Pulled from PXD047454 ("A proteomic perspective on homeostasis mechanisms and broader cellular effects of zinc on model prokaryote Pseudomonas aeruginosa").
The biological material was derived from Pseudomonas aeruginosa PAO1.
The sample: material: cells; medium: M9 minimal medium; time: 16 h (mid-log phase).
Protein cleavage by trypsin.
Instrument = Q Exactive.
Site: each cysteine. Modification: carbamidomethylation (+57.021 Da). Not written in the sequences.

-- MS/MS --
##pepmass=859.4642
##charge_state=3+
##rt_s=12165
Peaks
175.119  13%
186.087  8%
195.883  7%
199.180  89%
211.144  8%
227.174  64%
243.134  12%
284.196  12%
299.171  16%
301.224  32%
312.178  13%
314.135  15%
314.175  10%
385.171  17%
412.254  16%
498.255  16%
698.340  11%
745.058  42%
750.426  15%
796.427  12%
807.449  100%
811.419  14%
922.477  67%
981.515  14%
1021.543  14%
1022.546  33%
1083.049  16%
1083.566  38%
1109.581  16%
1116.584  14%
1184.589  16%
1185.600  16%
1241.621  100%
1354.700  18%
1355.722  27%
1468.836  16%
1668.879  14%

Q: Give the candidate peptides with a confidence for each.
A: ILGQPTDAIEALLGYVDGPELVHR, probability 0.99

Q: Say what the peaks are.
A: {"807.449": "y7", "1241.621": "y11", "199.180": "a2", "922.477": "y8", "227.174": "b2", "1354.700": "y12", "385.171": "internal PTDA", "412.254": "b4", "1109.581": "b11", "1083.049": "y20 2+", "498.255": "internal PTDAI", "1185.600": "y10 iso1", "299.171": "internal LGQ", "1184.589": "y10", "314.135": "internal PTD", "750.426": "y6", "1021.543": "y9", "312.178": "y2", "175.119": "y1", "284.196": "b3", "243.134": "internal IE", "796.427": "b8", "186.087": "internal GQ"}

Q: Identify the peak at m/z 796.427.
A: Ion: b8. m/z: 796.427. Corresponds to the first 8 residues (ILGQPTDA), charge 1+.

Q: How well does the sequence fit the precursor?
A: theoretical_mz=859.4621; error=+2.4 ppm.